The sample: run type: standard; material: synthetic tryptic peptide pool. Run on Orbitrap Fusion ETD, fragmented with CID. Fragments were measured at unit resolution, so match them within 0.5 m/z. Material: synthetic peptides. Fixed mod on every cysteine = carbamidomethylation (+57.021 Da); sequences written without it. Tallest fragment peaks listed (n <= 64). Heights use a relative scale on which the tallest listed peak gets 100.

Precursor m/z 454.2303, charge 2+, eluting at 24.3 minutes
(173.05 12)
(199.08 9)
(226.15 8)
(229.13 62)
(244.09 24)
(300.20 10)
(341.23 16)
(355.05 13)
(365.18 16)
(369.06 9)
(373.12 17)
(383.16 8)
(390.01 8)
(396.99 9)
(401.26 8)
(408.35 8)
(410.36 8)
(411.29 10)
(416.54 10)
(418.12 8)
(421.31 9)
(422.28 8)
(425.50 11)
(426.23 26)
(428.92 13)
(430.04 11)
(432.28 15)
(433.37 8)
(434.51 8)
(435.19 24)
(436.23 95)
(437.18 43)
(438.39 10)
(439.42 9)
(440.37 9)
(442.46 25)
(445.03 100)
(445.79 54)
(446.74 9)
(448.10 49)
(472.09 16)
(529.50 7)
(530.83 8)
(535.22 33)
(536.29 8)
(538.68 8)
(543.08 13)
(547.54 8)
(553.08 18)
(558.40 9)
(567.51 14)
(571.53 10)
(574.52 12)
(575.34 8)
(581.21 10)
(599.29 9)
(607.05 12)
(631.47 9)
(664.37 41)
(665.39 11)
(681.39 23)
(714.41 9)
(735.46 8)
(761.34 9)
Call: DGAEVAFAK
Confidence: 0.99
Alternatives: nothing close
Molecular formula: C40H62N10O14
Monoisotopic mass: 906.4447 Da
Precursor error: +1.5 ppm
Intensity explained: 35%
Order not fixed by the main ion series: D1-G2, F7-A8
Fragment assignments:
* 173.05 = b2
* 226.15 = b3-H2O
* 244.09 = b3
* 365.18 = y3
* 373.12 = b4
* 436.23 = y4
* 445.03 = precursor-H2O++
* 472.09 = b5
* 535.22 = y5
* 536.29 = y5 13C
* 664.37 = y6
* 665.39 = y6 13C
* 735.46 = y7
* 761.34 = b8